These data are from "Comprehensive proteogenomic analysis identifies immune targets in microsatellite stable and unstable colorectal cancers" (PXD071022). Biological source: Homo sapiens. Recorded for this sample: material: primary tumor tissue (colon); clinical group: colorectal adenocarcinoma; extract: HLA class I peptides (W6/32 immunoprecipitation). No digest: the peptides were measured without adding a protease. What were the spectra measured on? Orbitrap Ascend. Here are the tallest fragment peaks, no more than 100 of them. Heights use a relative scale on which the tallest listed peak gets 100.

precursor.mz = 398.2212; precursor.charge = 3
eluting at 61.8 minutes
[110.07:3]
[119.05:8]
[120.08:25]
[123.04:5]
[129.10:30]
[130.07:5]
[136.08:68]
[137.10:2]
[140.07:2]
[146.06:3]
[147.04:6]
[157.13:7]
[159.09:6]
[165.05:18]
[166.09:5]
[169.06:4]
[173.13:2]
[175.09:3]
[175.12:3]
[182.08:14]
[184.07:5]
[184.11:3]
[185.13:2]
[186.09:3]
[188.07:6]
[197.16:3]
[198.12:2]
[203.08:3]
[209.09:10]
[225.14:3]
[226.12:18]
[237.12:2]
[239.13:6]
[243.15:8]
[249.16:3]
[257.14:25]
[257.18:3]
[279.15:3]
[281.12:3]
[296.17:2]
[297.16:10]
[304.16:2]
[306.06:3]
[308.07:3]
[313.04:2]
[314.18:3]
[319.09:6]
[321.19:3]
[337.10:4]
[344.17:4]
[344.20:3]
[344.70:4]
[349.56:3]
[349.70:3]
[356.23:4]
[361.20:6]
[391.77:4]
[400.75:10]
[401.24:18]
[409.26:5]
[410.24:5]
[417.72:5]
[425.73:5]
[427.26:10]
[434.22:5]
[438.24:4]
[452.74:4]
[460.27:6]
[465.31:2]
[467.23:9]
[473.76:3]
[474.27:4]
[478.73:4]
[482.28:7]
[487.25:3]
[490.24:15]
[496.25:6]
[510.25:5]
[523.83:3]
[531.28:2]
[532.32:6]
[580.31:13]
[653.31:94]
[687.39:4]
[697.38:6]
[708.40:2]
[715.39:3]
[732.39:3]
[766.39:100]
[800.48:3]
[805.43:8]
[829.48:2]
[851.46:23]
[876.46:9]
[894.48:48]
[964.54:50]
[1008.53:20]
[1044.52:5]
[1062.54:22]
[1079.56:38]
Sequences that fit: {"LANKLYERW": "secure"}
PTMs: none | Formula: C56H85N15O14 | Theoretical neutral mass: 1191.6400 Da | Cleavages seen: 7 of 8 | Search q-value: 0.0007 | From protein: Transmembrane protein 131-like (TMEM131L, A2VDJ0)
Fragment matches: Y immonium at 136.08 | a2 at 157.13 | W immonium at 159.09 | b2 at 185.13 | AN internal at 186.09 | NK internal at 243.15 | ANK internal at 314.18 | y2-NH3 at 344.17 | NKL internal at 356.23 | y2 at 361.20 | b4-H2O at 409.26 | b4-NH3 at 410.24 | b4 at 427.26 | y3 at 490.24 | y7-NH3++ at 496.25 | y8-H2O++ at 531.28 | y4 at 653.31 | y5 at 766.39 | y6 at 894.48 | y7 at 1008.53 | y8-NH3 at 1062.54 | y8 at 1079.56